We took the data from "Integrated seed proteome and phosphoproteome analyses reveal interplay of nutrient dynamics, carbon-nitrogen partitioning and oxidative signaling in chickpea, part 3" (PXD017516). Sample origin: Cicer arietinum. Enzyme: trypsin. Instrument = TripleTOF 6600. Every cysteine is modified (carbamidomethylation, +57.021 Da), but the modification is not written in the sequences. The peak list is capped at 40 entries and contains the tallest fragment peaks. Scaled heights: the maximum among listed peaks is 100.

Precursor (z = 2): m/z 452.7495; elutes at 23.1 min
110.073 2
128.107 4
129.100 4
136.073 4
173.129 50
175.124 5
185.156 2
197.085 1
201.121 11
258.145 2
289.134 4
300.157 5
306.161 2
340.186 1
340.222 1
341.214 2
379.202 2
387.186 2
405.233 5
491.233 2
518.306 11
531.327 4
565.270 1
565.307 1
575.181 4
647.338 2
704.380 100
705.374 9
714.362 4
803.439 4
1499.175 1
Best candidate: TVGEIVMR - 0.99
Formula: C38H69N11O12S
Theoretical neutral mass: 903.4848 Da
Precursor mass error: -0.4 ppm
Share of listed intensity explained: 78%
Source protein: Acetate/butyrate--CoA ligase AAE7, peroxisomal isoform X1 (LOC101508595, A0A1S2YQ35)
Position in protein: 401-408
Organism: Cicer arietinum
Neutral mass: 903.484 Da
Order not fixed by the main ion series: M7-R8
Annotated peaks:
a2	173.129
b2	201.121
b3	258.145
y2-NH3	289.134
internal GEI	300.157
y2	306.161
b4	387.186
y3	405.233
y4	518.306
y6	704.380
y7	803.439